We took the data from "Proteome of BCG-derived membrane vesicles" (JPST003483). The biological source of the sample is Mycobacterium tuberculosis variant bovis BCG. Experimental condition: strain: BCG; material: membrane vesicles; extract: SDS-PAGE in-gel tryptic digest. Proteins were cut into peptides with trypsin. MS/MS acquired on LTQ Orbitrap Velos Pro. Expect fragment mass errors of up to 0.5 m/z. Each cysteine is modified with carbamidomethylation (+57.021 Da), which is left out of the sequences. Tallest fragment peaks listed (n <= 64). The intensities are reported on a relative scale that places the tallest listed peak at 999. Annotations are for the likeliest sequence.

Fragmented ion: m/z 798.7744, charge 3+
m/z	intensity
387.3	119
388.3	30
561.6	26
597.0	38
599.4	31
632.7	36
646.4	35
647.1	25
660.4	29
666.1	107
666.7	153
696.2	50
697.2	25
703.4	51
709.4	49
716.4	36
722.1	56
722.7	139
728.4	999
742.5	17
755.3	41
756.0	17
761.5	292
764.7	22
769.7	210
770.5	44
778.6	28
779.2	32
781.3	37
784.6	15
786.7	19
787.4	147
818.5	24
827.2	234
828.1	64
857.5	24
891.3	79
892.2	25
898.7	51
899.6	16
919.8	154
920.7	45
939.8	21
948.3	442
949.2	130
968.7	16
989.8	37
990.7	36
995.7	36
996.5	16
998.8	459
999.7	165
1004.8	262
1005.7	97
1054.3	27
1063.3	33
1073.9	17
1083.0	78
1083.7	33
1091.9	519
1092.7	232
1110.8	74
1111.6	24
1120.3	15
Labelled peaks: 387.3 [y3 +VLR], 599.4 [y5 +PD], 597.0 [y11(2+)], 646.4 [y12(2+) +V], 769.7 [y14(2+) +FV], 827.2 [y15(2+) +D], 919.8 [y17(2+) +GK], 948.3 [y18(2+) +G], 998.8 [y19(2+) +T], 666.1 [y19(3+)], 1091.9 [y21(2+) +GE], 728.4 [y21(3+)], 742.5 [b8], 857.5 [b9 +D], 1004.8 [b20(2+)], 1110.8 [b22(2+) +VL], 388.3 [y3 iso1]
Candidates:
1) LVGETGGKDFVVAHASARPDVLR (confident, 99%)
Mass error: +8.3 ppm
Share of listed intensity explained: 58%
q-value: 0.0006